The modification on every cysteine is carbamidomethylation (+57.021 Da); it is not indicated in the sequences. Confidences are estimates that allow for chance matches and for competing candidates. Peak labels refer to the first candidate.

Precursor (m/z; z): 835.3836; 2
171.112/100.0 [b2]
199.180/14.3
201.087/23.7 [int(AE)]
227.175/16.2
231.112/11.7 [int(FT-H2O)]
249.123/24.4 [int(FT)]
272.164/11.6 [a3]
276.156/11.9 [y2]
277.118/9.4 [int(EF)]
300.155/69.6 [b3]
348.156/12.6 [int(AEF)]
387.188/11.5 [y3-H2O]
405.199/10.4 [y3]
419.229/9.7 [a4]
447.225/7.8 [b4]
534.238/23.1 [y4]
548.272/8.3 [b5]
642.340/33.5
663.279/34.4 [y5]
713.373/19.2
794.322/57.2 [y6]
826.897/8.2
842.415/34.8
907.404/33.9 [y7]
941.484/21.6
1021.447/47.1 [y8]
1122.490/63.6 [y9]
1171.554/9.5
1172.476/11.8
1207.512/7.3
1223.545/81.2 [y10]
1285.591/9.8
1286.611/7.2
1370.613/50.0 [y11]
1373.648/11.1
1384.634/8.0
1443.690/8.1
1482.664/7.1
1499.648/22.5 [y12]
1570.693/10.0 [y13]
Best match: VAEFTTNLMEEEEK
Certainty: 99%
Chemical formula: C71H112N16O28S
Calculated mass: 1668.7553 Da
Precursor mass error: -1.6 ppm
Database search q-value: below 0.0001
Order not shown by the fragments: E13-K14

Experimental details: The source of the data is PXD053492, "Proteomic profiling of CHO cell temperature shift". The sample comes from Cricetulus griseus. Sample conditions: strain: CHO-K1 (monoclonal antibody producing); material: cells; medium: SFM-II; treatment: 37 °C (no shift). Cleavage enzyme: trypsin. The mass spectrometer used was Orbitrap Eclipse, with HCD as the fragmentation method.